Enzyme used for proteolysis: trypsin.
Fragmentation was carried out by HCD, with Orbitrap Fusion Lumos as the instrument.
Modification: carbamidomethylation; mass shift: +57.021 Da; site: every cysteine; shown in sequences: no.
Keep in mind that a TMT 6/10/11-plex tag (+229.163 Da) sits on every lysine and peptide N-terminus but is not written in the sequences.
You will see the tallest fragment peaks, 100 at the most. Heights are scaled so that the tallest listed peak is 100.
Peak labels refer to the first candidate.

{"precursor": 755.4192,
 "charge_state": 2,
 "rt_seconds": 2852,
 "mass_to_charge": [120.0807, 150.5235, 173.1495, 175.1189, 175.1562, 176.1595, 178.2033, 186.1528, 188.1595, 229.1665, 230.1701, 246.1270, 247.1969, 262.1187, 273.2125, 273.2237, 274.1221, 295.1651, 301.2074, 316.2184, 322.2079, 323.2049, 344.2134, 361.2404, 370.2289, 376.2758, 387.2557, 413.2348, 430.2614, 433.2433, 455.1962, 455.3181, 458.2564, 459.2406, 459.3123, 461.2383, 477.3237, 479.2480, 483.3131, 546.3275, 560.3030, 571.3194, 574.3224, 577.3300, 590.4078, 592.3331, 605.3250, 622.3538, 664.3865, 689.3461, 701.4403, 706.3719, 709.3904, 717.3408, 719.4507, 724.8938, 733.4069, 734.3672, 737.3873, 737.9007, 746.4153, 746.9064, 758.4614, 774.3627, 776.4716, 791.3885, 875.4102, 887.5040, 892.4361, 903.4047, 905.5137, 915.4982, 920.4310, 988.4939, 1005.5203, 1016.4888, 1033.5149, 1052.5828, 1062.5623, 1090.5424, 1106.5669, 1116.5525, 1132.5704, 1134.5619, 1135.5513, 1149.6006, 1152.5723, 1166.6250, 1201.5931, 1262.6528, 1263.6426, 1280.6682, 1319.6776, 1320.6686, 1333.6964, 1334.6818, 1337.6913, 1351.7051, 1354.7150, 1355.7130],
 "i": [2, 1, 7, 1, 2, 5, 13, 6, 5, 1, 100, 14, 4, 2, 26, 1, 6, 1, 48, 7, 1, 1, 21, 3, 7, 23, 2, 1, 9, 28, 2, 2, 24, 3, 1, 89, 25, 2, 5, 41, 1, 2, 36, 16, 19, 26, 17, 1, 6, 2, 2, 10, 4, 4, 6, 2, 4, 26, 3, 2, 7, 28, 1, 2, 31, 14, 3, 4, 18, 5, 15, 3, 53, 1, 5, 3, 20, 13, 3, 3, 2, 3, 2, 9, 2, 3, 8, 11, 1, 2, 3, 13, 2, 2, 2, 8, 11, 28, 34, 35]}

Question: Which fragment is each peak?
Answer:
376.2758 → y1 +K
477.3237 → y2 +T
590.4078 → y3 +I
719.4507 → y4 +E
776.4716 → y5 +G
905.5137 → y6 +E
1052.5828 → y7 +F
1166.6250 → y8 +N
344.2134 → b1 +N
458.2564 → b2 +N
605.3250 → b3 +F
734.3672 → b4 +E
791.3885 → b5 +G
920.4310 → b6 +E
1033.5149 → b7 +I
1134.5619 → b8 +T
459.3123 → y2-H2O
701.4403 → y4-H2O
758.4614 → y5-H2O
887.5040 → y6-H2O
1149.6006 → y8-NH3
717.3408 → b4-NH3
774.3627 → b5-NH3
903.4047 → b6-NH3
1016.4888 → b7-NH3
1116.5525 → b8-H2O
316.2184 → a1
430.2614 → a2
577.3300 → a3
706.3719 → a4
892.4361 → a6
1005.5203 → a7
1106.5669 → a8
746.4153 → precursor-H2O++
746.9064 → precursor-NH3++
120.0807 → Imm-F
230.1701 → whole tag

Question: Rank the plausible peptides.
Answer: NNFEGEITK
Confidence: 0.99

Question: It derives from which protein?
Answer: Protein disulfide-isomerase (P4hb, P09103), residues 216 to 224.

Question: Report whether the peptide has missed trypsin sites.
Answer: It has none.

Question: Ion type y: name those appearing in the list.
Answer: y1, y2, y3, y4, y5, y6, y7 and y8.

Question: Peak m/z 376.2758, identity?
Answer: Ion: y1. m/z: 376.2758. Corresponds to the last residue (K), charge 1+.